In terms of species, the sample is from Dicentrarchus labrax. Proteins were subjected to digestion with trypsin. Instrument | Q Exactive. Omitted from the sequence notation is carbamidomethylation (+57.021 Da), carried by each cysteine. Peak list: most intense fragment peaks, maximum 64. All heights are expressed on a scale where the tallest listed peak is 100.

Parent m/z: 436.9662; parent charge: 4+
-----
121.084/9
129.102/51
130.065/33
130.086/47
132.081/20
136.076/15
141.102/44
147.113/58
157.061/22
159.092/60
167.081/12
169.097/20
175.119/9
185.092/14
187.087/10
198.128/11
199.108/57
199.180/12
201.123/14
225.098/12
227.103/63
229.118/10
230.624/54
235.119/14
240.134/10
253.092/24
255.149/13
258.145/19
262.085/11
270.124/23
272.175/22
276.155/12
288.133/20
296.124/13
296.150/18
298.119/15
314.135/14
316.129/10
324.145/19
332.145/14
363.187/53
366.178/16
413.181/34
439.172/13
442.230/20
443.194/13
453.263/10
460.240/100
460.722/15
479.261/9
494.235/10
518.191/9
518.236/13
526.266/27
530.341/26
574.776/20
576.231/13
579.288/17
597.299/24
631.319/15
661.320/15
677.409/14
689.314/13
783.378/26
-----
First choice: APEWLLDHWHPSEK
Assignment confidence: 99%
Precursor mass error: -0.7 ppm
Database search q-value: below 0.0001
From protein: NADH dehydrogenase [ubiquinone] 1 beta subcomplex subunit 9 (ndufb9, A0A8C4NWD4)
Measured neutral mass: 1743.836 Da
Peaks accounted for: y4 460.240, internal PE 227.103, imm. W 159.092, y1 147.113, internal PE-CO 199.108, y4 2+ 230.624, y3 363.187, y1-H2O 129.102, y1-NH3 130.086, a2 141.102, internal PEW 413.181, internal PEWL 526.266, y6 783.378, internal DH 253.092, b5 597.299, b9 2+ 574.776, internal EW-CO 288.133, b2 169.097, y4-H2O 442.230, y2-H2O 258.145, internal HW 324.145, internal HW-CO 296.150, b5-H2O 579.288, internal LDH 366.178, y7 2+ 460.722, y10 2+ 631.319, internal EW-H2O 298.119, internal PS 185.092, internal PSE 314.135, internal HP 235.119, internal LD-CO 201.123, y8 2+ 518.236, internal DHWH 576.231, internal PSE-H2O 296.124, internal DHW 439.172, y2 276.155, internal PS-H2O 167.081, internal DH-CO 225.098, internal LD 229.118, internal EW 316.129, internal LLDH 479.261